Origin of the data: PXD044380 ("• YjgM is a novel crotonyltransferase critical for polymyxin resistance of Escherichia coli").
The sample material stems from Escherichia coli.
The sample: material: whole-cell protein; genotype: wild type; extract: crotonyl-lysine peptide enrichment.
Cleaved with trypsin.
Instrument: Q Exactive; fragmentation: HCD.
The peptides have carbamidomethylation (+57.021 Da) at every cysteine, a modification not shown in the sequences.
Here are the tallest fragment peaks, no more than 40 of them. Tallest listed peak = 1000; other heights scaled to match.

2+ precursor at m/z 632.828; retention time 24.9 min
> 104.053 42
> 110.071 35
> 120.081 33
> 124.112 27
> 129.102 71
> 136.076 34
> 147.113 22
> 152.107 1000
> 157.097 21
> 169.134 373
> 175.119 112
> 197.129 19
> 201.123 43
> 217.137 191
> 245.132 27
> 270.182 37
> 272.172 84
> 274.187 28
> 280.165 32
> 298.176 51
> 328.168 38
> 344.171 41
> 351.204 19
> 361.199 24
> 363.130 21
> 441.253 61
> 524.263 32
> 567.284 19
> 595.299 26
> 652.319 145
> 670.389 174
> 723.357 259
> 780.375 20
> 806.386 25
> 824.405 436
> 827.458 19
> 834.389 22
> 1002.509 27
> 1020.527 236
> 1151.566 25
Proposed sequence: LMK(+68.03)TAGAYWR
Confidence: confident
PTMs: crotonylation on K3; Explained intensity: 48%; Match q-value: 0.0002; Protein: Threonine--tRNA ligase (thrS, Q8XE27); Position in protein: 198-207; Residues the ladder does not order: none
Explained peaks:
> 104.053 42 [Imm-M]
> 110.071 35 [?]
> 120.081 33 [?]
> 124.112 27 [?]
> 129.102 71 [?]
> 136.076 34 [Imm-Y]
> 147.113 22 [?]
> 152.107 1000 [?]
> 157.097 21 [?]
> 169.134 373 [?]
> 175.119 112 [y1]
> 197.129 19 [?]
> 201.123 43 [?]
> 217.137 191 [a2]
> 245.132 27 [b2]
> 270.182 37 [K(+68.03)T-CO internal]
> 272.172 84 [?]
> 274.187 28 [?]
> 280.165 32 [K(+68.03)T-H2O internal]
> 298.176 51 [K(+68.03)T internal]
> 328.168 38 [MK(+68.03) internal]
> 344.171 41 [y2-NH3]
> 351.204 19 [?]
> 361.199 24 [y2]
> 363.130 21 [?]
> 441.253 61 [b3]
> 524.263 32 [y3]
> 567.284 19 [y9-H2O 2+]
> 595.299 26 [y4]
> 652.319 145 [y5]
> 670.389 174 [?]
> 723.357 259 [y6]
> 780.375 20 [?]
> 806.386 25 [?]
> 824.405 436 [y7]
> 827.458 19 [?]
> 834.389 22 [?]
> 1002.509 27 [y8-H2O]
> 1020.527 236 [y8]
> 1151.566 25 [y9]